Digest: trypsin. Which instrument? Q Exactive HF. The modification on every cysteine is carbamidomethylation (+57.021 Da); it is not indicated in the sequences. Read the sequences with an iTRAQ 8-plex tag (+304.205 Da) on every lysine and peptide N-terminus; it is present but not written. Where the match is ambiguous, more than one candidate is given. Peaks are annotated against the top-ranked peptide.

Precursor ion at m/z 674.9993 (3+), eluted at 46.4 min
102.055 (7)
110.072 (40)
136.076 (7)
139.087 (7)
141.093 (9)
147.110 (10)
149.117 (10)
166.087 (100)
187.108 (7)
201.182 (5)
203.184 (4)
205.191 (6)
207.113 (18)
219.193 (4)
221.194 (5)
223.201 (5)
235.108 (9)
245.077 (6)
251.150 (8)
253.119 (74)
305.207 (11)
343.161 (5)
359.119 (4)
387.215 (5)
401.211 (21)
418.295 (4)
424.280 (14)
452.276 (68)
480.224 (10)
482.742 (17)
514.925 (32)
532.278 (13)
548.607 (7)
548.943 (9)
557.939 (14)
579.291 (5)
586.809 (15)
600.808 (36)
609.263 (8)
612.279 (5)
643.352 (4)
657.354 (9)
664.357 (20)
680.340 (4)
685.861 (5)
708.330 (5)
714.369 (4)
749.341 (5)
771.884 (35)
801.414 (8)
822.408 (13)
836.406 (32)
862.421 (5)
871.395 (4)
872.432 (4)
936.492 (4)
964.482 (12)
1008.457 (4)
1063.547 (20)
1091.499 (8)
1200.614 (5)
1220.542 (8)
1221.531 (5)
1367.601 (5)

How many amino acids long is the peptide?
Residue count: 15.

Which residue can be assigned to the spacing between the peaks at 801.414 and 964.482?
With a residue mass of 163.063, tyrosine (Y) matches the gap of 163.068.

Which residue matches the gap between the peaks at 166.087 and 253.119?
Gap 87.032: serine (S), residue mass 87.032.

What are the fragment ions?
y1 +F at 166.087, y2 +S at 253.119, b1 +F at 452.276, b3 +PD at 664.357, b4 +H at 801.414, b4^2+ at 401.211, b5 +Y at 964.482, b5^2+ at 482.742, b6 +V at 1063.547, b6^2+ at 532.278, b7 +H at 1200.614, b7^2+ at 600.808, b8^2+ +L at 657.354, b9^2+ +G at 685.861, b10^2+ +G at 714.369, b11^2+ +D at 771.884, b12^2+ +E at 836.406, y2-H2O at 235.108, a1 at 424.280, a5 at 936.492, int. VS at 187.108, int. DE at 245.077, int. HL at 251.150, int. LGGD at 343.161, int. GGDE at 359.119, int. PDHYV at 612.279, imm. E at 102.055, imm. H at 110.072, imm. Y at 136.076

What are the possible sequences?
  FPDHYVHLGGDEVSF, probability 0.99

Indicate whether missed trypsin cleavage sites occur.
No, none.